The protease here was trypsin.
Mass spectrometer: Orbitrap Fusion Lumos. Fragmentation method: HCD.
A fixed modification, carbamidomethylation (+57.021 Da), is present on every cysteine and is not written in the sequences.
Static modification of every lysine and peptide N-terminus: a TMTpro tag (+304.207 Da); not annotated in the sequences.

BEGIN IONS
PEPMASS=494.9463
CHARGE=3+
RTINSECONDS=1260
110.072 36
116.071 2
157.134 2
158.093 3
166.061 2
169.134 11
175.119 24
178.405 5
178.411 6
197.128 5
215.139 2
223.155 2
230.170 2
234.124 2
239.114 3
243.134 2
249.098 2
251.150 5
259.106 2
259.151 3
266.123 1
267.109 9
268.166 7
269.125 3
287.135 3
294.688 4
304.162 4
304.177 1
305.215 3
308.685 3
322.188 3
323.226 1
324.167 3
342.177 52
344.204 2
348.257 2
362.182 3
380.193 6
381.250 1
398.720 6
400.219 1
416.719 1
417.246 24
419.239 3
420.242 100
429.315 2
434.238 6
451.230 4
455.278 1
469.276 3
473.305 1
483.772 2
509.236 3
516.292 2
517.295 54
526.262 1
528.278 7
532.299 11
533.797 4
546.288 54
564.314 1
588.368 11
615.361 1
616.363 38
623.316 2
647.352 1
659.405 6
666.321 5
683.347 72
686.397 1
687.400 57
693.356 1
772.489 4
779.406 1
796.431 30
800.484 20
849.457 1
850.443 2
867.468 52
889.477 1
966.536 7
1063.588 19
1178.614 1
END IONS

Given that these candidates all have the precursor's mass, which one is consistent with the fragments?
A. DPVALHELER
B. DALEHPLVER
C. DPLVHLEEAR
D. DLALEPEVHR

A (DPVALHELER). Count of matched b and y ions: 21 for A, 5 for B, 7 for C and 4 for D.

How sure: very high
Fragment ions:
| m/z | ion |
|---|---|
| 175.119 | y1 |
| 304.162 | y2 |
| 417.246 | y3 |
| 546.288 | y4 |
| 683.347 | y5 |
| 342.177 | y5^2 |
| 796.431 | y6 |
| 398.720 | y6^2 |
| 867.468 | y7 |
| 434.238 | y7^2 |
| 966.536 | y8 |
| 483.772 | y8^2 |
| 1063.588 | y9 |
| 532.299 | y9^2 |
| 420.242 | b1 |
| 517.295 | b2 |
| 616.363 | b3 |
| 687.400 | b4 |
| 800.484 | b5 |
| 469.276 | b6^2 |
| 533.797 | b7^2 |
| 158.093 | y1-NH3 |
| 287.135 | y2-NH3 |
| 400.219 | y3-NH3 |
| 528.278 | y4-H2O |
| 666.321 | y5-NH3 |
| 779.406 | y6-NH3 |
| 849.457 | y7-H2O |
| 850.443 | y7-NH3 |
| 588.368 | a3 |
| 659.405 | a4 |
| 772.489 | a5 |
| 169.134 | int(PV-CO) |
| 197.128 | int(PV) |
| 215.139 | int(EL-CO) |
| 223.155 | int(LH-CO) |
| 239.114 | int(HE-CO) |
| 243.134 | int(EL) |
| 249.098 | int(HE-H2O) |
| 251.150 | int(LH) |
| 267.109 | int(HE) |
| 268.166 | int(PVA) |
| 322.188 | int(ALH) |
| 362.182 | int(LHE-H2O) |
| 380.193 | int(LHE) |
| 381.250 | int(PVAL) |
| 451.230 | int(ALHE) |
| 509.236 | int(HELE) |
| 647.352 | int(PVALHE) |
| 110.072 | immonium H |
| 305.215 | intact tag |